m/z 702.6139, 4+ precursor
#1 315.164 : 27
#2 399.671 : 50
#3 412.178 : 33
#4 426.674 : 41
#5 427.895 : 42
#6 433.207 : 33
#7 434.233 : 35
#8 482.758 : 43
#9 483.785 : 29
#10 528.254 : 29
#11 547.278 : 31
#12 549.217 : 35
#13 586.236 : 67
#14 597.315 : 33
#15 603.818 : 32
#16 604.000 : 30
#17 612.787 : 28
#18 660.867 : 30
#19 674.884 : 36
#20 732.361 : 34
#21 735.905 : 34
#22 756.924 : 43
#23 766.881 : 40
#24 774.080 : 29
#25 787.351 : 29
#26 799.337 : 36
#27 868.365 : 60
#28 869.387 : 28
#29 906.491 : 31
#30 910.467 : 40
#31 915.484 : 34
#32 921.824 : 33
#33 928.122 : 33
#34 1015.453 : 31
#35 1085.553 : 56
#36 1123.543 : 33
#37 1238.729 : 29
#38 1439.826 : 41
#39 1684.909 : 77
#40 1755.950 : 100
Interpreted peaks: 315.164 is internal-AATA; 483.785 is y8++; 586.236 is b4; 612.787 is b11++; 674.884 is y12-NH3++; 756.924 is y13++; 868.365 is b7; 1123.543 is b10; 1684.909 is y15; 1755.950 is y16
ID: FDHWPNALAATAFQTGLHAWIVNVK, probability 90%
Modifications: none
Formula: C133H191N35O33
Monoisotopic mass: 2806.4344 Da
Precursor mass error: -2.8 ppm
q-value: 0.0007
Protein match: B box and SPRY domain-containing protein (Bspry, Q80YW5)
Organism: Mus musculus
Measured neutral mass: 2806.426 Da

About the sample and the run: The sample under study is from Mus musculus. Enzymatic digestion was performed using trypsin. Spectra were acquired on timsTOF Pro. Multiply charged fragments may be listed at their singly charged m/z, since the data were charge-deconvoluted.